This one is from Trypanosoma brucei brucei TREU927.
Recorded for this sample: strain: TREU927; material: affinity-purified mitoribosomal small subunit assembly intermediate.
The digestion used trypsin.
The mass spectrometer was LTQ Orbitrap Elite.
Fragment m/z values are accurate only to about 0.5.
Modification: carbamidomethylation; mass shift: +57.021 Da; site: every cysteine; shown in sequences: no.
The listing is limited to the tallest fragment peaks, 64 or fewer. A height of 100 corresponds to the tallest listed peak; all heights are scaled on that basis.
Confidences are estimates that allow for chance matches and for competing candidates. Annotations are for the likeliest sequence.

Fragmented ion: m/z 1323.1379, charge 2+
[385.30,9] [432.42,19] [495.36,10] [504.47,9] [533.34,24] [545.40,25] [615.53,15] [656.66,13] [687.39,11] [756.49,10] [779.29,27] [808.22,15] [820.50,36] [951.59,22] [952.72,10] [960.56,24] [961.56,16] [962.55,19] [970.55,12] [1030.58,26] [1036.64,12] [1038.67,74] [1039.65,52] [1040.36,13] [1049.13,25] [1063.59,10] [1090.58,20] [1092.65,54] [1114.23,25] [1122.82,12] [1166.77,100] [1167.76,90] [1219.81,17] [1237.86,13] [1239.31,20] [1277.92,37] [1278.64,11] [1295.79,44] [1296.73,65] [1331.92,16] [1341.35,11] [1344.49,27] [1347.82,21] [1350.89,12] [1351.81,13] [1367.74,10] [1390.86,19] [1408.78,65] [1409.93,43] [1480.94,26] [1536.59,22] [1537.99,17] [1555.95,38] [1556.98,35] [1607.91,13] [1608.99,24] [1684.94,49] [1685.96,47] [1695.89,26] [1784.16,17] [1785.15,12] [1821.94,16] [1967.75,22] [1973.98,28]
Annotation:
  432.42 y4
  545.40 y5
  951.59 y8
  1038.67 y9
  1166.77 y11
  1295.79 y12
  1408.78 y13
  1555.95 y14
  1684.94 y15
  1784.16 y16
  961.56 b9
  1090.58 b10
  1350.89 b12
  1607.91 b15
  1092.65 y10-NH3
  1278.64 y12-NH3
  1390.86 y13-H2O
  1537.99 y14-H2O
  385.30 b4-H2O
  533.34 b5-NH3
  1219.81 b11-H2O
  952.72 y8 isotope
  1039.65 y9 isotope
  1167.76 y11 isotope
  1409.93 y13 isotope
  1556.98 y14 isotope
  1685.96 y15 isotope
  1785.15 y16 isotope
Proposed sequence: GDTEFQALVEFIEGASYDQLISGR 99%
PTMs: none
Chemical formula: C117H177N29O41
Calculated mass: 2644.2657 Da
Species: Trypanosoma brucei